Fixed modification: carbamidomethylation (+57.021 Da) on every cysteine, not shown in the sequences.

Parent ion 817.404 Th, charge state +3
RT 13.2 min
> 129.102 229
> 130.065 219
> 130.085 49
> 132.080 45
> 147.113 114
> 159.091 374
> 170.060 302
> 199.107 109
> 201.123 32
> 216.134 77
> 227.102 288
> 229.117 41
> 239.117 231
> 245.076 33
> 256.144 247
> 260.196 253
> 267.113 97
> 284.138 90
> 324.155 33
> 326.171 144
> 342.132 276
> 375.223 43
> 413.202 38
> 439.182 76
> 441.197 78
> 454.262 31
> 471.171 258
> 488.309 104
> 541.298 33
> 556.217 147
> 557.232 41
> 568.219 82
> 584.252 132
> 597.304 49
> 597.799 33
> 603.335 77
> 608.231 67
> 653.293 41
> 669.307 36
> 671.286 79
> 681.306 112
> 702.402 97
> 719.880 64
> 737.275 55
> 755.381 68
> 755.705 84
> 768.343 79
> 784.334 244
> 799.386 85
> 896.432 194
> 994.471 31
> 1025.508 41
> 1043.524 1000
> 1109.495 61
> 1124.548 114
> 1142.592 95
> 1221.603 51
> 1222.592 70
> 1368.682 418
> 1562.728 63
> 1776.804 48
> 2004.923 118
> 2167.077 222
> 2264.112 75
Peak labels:
| m/z | ion |
|---|---|
| 147.113 | y1 +K |
| 260.196 | y2 +L |
| 375.223 | y3 +D |
| 488.309 | y4 +L |
| 603.335 | y5 +D |
| 702.402 | y6 +V |
| 1043.524 | y9 +PED |
| 1142.592 | y10 +V |
| 1368.682 | y12 +PE |
| 2167.077 | y19 |
| 2264.112 | y20 +P |
| 755.381 | y20^3 |
| 284.138 | b2 +WP |
| 129.102 | y1-H2O |
| 130.085 | y1-NH3 |
| 1025.508 | y9-H2O |
| 256.144 | a2 |
| 199.107 | int PE-CO |
| 201.123 | int IS |
| 216.134 | int SK |
| 227.102 | int PE |
| 229.117 | int EV |
| 245.076 | int ED |
| 324.155 | int PPE |
| 326.171 | int PEV |
| 342.132 | int PED |
| 439.182 | int PPED |
| 441.197 | int VPED |
| 454.262 | int KPEV |
| 471.171 | int PEDE |
| 584.252 | int PEDEI |
| 669.307 | int PEDVDL |
| 671.286 | int PEDEIS |
| 681.306 | int PPEDEI |
| 159.091 | Imm-W |
Proposed sequence: WPPEDEISKPEVPEDVDLDLK
Reliability: almost certain
Formula: C110H168N24O39; Share of listed intensity explained: 66%; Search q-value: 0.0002; Neutral mass: 2449.190 Da; Stretches of unproven order: P3-K9, P10-E11, P13-D15

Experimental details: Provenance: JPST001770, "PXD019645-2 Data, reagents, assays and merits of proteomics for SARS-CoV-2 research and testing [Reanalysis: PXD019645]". Protein cleavage by trypsin. What were the spectra measured on? Orbitrap Fusion Lumos.